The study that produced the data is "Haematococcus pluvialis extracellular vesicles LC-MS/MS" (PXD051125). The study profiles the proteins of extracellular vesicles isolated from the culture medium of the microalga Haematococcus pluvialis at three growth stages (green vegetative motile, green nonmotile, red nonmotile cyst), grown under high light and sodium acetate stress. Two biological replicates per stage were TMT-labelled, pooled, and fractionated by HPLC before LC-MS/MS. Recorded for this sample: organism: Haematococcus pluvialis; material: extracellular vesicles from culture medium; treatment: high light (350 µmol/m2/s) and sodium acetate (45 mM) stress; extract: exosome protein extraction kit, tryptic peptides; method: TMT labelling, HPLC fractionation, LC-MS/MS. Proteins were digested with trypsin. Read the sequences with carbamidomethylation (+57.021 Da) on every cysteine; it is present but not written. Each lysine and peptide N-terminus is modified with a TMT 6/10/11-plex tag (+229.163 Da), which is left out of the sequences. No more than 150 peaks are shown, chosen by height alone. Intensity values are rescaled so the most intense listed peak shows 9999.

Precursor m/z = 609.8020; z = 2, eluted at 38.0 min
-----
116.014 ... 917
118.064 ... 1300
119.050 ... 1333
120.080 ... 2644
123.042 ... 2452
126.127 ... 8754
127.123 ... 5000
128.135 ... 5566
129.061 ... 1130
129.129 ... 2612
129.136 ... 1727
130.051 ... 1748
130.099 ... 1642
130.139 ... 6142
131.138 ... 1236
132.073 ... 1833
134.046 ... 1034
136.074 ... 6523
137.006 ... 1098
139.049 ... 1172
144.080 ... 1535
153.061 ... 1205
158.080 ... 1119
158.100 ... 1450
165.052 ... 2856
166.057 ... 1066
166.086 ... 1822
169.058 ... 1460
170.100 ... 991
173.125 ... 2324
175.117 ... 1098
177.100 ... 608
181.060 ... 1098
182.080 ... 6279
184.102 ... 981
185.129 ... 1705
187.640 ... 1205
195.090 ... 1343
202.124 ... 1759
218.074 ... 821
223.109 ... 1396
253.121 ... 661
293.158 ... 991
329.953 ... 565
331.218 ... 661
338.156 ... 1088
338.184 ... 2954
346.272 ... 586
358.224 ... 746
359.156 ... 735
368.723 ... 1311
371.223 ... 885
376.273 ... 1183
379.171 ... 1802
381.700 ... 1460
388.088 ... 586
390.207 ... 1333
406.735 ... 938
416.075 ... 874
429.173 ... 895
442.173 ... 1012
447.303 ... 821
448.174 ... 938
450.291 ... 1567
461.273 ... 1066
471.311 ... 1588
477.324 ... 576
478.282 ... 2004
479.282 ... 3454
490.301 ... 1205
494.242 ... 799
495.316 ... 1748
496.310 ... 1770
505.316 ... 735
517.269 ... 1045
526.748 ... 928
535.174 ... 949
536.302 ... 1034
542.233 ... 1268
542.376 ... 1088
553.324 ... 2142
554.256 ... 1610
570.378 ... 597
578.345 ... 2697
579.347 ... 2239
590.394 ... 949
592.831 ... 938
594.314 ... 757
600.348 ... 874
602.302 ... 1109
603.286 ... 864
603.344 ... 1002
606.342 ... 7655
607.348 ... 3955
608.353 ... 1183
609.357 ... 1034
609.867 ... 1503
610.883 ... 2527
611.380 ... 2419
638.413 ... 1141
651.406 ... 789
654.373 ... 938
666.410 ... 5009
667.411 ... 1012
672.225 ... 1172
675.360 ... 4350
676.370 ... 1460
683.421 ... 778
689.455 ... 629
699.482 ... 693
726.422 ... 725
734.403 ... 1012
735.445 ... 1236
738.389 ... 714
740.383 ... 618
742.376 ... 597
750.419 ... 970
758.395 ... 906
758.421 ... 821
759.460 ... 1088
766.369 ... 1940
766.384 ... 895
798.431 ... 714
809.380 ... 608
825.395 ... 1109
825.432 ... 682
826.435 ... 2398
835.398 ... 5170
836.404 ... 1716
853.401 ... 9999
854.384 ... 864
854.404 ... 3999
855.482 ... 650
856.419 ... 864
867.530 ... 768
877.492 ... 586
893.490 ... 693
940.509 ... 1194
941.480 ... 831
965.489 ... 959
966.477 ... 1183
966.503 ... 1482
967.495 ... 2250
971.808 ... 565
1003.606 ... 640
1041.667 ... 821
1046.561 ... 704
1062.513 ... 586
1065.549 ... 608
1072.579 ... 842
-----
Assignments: 182.080 (y1+), 253.121 (y2+), 331.218 (b1+), 478.282 (b2+), 606.342 (b3+), 766.369 (b4+), 853.401 (b5+), 966.477 (b6+), 835.398 (b5-H2O+), 450.291 (a2+), 578.345 (a3+), 120.080 (immonium F), 136.074 (immonium Y), 126.127 (tag reporter), 127.123 (tag reporter), 128.135 (tag reporter), 129.129 (tag reporter), 129.136 (tag reporter), 130.139 (tag reporter), 131.138 (tag reporter), 607.348 (b3+ iso1), 608.353 (b3+ iso2), 836.404 (b5-H2O+ iso1), 854.404 (b5+ iso1)
Proposed peptide: TFQCSLAY
Match probability: 99%
Lower-ranked matches: -
Mods: only the fixed ones
Error: -4.8 ppm
Measured neutral mass: 1217.589 Da
Residues whose order the peaks leave open: none